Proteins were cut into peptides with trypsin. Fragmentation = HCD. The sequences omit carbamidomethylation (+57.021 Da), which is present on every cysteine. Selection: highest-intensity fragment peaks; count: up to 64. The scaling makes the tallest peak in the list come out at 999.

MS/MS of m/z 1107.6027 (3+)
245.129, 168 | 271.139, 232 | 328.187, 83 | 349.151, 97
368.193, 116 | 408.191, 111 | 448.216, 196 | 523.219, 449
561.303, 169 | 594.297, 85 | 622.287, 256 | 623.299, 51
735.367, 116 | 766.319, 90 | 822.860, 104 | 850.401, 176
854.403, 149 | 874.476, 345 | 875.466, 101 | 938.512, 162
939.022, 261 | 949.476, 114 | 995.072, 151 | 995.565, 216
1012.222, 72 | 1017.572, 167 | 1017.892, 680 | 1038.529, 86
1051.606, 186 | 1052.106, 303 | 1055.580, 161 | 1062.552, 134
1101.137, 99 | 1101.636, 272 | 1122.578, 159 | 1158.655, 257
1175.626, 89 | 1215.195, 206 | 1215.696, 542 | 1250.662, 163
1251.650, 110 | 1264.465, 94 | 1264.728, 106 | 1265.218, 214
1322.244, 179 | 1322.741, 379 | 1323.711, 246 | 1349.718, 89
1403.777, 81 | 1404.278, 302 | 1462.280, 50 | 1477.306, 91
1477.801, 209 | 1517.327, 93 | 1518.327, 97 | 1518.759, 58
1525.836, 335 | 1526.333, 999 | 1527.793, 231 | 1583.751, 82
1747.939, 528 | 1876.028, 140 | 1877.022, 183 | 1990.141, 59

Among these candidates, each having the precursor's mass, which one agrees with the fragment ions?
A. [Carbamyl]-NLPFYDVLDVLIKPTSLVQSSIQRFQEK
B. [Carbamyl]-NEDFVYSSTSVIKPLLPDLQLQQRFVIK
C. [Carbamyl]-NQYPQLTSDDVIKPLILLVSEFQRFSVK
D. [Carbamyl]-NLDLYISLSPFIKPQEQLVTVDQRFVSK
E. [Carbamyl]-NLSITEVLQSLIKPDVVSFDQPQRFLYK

Answer: A ([Carbamyl]-NLPFYDVLDVLIKPTSLVQSSIQRFQEK). Matched b and y ions by option: 18 for A, 0 for B, 1 for C, 3 for D and 3 for E.

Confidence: firm
Assignments:
  271.139 b(2)+
  328.187 internal DVL
  368.193 b(3)+
  408.191 internal PFY
  523.219 internal PFYD
  622.287 internal PFYDV
  874.476 y(15)++
  938.512 y(16)++
  939.022 y(16)++ isotope
  995.072 y(17)++
  995.565 y(17)++ isotope
  1051.606 y(18)++
  1052.106 y(18)++ isotope
  1101.137 y(19)++
  1158.655 y(20)++
  1215.195 y(21)++
  1215.696 y(21)++ isotope
  1250.662 y(10)+
  1264.728 y(22)++
  1322.244 y(23)++
  1322.741 y(23)++ isotope
  1349.718 y(11)+
  1403.777 y(24)++
  1477.306 y(25)++
  1477.801 y(25)++ isotope
  1517.327 y(26)-NH3++
  1525.836 y(26)++
  1526.333 y(26)++ isotope
  1747.939 y(15)+
  1876.028 y(16)+
  1877.022 y(16)+ isotope